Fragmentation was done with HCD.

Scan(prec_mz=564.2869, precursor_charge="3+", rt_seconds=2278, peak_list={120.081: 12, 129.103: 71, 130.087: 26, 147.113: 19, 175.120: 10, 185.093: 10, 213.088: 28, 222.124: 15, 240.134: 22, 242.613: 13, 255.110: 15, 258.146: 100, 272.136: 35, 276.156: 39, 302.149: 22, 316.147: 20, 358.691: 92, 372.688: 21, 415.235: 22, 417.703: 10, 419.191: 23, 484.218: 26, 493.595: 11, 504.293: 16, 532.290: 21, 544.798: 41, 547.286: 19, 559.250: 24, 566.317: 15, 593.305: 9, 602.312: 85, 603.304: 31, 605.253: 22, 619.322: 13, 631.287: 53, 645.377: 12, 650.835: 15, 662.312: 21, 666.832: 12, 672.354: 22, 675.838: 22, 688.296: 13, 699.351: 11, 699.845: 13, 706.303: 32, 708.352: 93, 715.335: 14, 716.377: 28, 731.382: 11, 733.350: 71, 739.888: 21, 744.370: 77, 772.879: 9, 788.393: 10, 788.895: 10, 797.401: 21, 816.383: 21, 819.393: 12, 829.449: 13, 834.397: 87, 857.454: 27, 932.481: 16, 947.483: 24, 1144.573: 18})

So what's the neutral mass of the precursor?
1689.839 Da, obtained as 3 × (m/z − 1.00728).

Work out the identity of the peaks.
y1 147.113
y2 276.156
y4 547.286
y5 662.312
y6 733.350
y7 834.397
y7 2+ 417.703
y8 947.483
y12 2+ 739.888
y12 3+ 493.595
y13 2+ 797.401
b2 213.088
b4 484.218
b4 2+ 242.613
b5 631.287
b5 2+ 316.147
b6 744.370
b6 2+ 372.688
b7 857.454
b10 1144.573
b11 2+ 650.835
b12 2+ 708.352
b13 2+ 772.879
y1-H2O 129.103
y1-NH3 130.087
y2-H2O 258.146
y6-H2O 715.335
y7-H2O 816.383
y13-H2O 2+ 788.393
b12-H2O 2+ 699.351
b12-NH3 2+ 699.845
a2 185.093
a6 716.377
internal-DR 272.136
internal-DRFI 532.290
F immonium 120.081
y13-H2O 2+ M+1 788.895

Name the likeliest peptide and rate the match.
PDDRFILTADRDEK
Estimated confidence: 0.99